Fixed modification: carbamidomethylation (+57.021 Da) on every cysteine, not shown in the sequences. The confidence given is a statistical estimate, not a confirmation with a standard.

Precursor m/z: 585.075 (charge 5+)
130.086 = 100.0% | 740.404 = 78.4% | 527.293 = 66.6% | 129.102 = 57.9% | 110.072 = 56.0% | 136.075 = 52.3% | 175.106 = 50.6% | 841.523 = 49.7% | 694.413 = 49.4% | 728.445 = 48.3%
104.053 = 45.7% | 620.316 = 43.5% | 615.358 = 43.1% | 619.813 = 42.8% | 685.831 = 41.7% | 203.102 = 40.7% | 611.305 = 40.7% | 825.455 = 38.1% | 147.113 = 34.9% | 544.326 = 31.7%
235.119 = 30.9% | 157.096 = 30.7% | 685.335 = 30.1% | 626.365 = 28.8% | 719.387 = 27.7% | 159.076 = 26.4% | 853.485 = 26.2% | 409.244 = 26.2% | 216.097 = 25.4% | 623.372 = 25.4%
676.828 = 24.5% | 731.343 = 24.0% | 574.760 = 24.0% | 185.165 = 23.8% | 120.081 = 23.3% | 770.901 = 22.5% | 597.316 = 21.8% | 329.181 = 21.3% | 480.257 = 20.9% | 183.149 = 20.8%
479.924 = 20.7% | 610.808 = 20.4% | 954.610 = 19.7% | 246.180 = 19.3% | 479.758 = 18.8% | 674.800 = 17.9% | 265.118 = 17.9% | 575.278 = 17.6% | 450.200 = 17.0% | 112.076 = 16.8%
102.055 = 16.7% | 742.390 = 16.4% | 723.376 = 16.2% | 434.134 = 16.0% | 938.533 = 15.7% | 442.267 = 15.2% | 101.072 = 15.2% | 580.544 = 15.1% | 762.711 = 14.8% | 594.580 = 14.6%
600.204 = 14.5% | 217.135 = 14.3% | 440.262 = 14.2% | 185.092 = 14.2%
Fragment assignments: 147.113: y1+, 246.180: y2+, 409.244: y3+, 623.372: y5+, 694.413: y6+, 825.455: y7+, 938.533: y8+, 762.711: y20+++, 203.102: b2+, 129.102: y1-H2O+, 130.086: y1-NH3+, 185.092: b2-H2O+, 175.106: a2+, 434.134: int. TGCD, 102.055: imm E, 104.053: imm M, 110.072: imm H, 120.081: imm F, 136.075: imm Y
Match: TTTGCDPHSDKPFSDHEALMATLYVK (prob. 0.90)
Modifications: only the fixed ones
Molecular formula: C126H193N33O43S2
Calculated mass: 2920.3371 Da
Explained intensity: 36%
Bond coverage: 9 of 25
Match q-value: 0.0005
Another precursor seems to contribute: EYKPHLVDQGAMLLNVSGHVK (4+), giving 440.262: y4+, 527.293: y5+, 626.365: y6+, 740.404: y7+, 853.485: y8+

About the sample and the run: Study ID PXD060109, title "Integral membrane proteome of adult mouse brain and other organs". Taxon: Mus musculus. Sample details: genotype: wild type; material: kidney; extract: integral membrane fraction (carbonate-extracted); time: adult. The proteins were cleaved with trypsin.